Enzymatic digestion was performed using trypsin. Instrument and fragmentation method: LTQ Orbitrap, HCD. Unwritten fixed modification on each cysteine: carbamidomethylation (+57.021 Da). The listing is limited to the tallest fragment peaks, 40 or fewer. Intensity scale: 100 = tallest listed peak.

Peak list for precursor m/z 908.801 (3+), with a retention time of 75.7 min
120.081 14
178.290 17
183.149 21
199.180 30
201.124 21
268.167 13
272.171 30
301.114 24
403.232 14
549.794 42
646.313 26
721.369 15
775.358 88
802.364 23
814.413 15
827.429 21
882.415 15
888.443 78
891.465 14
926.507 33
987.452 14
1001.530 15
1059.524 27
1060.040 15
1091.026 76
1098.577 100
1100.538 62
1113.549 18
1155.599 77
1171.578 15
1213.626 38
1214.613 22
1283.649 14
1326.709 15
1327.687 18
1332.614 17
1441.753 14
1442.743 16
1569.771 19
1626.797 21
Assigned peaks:
* 403.232 = y3 +VER
* 646.313 = y5 +QD
* 775.358 = y6 +E
* 888.443 = y7 +I
* 1001.530 = y8 +I
* 1155.599 = y10 +GP
* 1283.649 = y11 +Q
* 827.429 = b8
* 926.507 = b9 +V
* 1098.577 = b11 +TA
* 549.794 = b11++
* 1213.626 = b12 +D
* 1326.709 = b13 +L
* 1441.753 = b14 +D
* 721.369 = b14++
* 1569.771 = b15 +Q
* 1626.797 = b16 +G
* 1091.026 = y19-NH3++
* 199.180 = a2
* 201.124 = VT internal
* 268.167 = GPI internal
* 301.114 = DQG internal
Peptide: LIGATAHYVTADLDQGPIIEQDVER - confident
PTMs: none; Elemental formula: C119H190N32O41; Backbone bonds with an ion: 13 of 24